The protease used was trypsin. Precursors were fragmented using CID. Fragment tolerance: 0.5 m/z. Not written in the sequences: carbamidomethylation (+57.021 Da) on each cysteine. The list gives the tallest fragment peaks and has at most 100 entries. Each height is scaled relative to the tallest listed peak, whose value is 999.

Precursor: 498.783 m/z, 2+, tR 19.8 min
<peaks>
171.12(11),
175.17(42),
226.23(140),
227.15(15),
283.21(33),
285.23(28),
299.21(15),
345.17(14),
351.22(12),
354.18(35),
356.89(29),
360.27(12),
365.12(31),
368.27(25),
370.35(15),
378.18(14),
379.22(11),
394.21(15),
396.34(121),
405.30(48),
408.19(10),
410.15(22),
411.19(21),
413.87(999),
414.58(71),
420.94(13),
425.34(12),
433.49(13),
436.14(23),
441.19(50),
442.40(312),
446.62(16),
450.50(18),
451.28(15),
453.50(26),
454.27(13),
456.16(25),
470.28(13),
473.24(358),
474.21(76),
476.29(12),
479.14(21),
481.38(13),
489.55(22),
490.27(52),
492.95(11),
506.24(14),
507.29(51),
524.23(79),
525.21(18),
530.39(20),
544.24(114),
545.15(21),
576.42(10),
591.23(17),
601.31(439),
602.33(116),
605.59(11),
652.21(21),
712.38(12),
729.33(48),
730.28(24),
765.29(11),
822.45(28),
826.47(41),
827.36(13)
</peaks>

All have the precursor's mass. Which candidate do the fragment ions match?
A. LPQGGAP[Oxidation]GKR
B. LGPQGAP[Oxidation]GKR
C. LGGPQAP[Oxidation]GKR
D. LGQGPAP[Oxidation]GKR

Best fit: B
Number of matched b and y ions: 11 for A, 15 for B, 11 for C and 12 for D.

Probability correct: 0.90
Interpreted peaks: y1 = 175.17, y2-18 = 285.23, a4 = 368.27, b4 = 396.34, y8^2 = 413.87, b5-17 = 436.14, y9^2 = 442.40, y4-17 = 456.16, y4 = 473.24, y4 isotope = 474.21, b6-17 = 507.29, b6 = 524.23, b6 isotope = 525.21, y5 = 544.24, y5 isotope = 545.15, y6 = 601.31, y6 isotope = 602.33, y7 = 729.33, y7 isotope = 730.28, b9 = 822.45, y8 = 826.47, y8 isotope = 827.36